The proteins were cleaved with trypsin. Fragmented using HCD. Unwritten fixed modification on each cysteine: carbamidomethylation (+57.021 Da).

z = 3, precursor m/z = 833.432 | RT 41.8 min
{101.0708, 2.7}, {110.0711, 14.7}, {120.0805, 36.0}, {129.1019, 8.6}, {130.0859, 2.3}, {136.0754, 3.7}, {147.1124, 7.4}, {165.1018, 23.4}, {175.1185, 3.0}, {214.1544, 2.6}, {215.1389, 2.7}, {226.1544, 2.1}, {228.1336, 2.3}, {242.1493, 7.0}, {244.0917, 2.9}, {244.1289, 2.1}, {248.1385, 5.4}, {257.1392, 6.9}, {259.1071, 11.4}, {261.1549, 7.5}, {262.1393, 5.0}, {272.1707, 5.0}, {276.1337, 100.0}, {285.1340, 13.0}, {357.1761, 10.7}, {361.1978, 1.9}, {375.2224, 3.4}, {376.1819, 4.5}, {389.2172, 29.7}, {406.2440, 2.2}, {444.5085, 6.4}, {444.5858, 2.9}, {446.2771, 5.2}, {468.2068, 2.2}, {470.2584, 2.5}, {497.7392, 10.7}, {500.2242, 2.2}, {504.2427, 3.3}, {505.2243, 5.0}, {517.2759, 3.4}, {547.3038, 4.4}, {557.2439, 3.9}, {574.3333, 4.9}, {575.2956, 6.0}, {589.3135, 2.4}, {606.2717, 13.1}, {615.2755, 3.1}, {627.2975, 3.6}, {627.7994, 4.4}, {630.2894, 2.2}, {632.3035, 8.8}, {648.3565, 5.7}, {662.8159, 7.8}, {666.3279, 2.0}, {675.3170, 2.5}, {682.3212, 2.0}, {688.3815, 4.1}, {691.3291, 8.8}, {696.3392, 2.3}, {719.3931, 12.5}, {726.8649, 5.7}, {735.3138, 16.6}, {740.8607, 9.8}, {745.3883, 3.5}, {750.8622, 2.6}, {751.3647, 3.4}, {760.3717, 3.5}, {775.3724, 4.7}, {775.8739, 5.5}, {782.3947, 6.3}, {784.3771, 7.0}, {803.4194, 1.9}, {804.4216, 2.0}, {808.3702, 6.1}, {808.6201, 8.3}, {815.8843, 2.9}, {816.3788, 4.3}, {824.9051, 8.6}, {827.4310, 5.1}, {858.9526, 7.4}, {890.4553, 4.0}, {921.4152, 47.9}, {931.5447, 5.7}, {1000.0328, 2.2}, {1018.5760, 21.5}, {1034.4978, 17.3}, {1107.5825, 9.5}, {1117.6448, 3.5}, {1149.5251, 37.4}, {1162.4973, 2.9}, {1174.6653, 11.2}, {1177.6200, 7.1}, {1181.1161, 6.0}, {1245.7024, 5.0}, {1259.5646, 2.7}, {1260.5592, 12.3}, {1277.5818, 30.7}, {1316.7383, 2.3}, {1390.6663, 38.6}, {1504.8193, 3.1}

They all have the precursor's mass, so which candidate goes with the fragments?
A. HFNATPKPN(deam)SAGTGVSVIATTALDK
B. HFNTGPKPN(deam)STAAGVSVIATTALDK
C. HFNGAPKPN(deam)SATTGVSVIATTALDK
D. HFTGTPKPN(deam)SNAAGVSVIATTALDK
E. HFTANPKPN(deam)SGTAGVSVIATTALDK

B

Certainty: 99%
Ion assignments: 110.0711 H immonium, 120.0805 F immonium, 129.1019 y1-H2O, 130.0859 y1-NH3, 147.1124 y1, 228.1336 int. AGV, 244.1289 y2-H2O, 257.1392 a2, 262.1393 y2, 285.1340 b2, 375.2224 y3, 497.7392 b9(2+), 500.2242 b4, 547.3038 y5, 557.2439 b5, 627.2975 b12(2+), 627.7994 b12(2+)+i, 648.3565 y6, 662.8159 b13(2+), 682.3212 b14-H2O(2+), 691.3291 b14(2+), 719.3931 y7, 740.8607 b15(2+), 775.3724 b16-H2O(2+), 775.8739 b16-H2O(2+)+i, 782.3947 b7, 784.3771 b16(2+), 824.9051 b17-H2O(2+), 827.4310 precursor-H2O(3+), 858.9526 y18(2+), 890.4553 b18(2+), 931.5447 y9, 1000.0328 y21(2+), 1018.5760 y10, 1107.5825 y23(2+), 1117.6448 y11, 1174.6653 y12, 1181.1161 y24(2+), 1245.7024 y13, 1316.7383 y14, 1504.8193 y16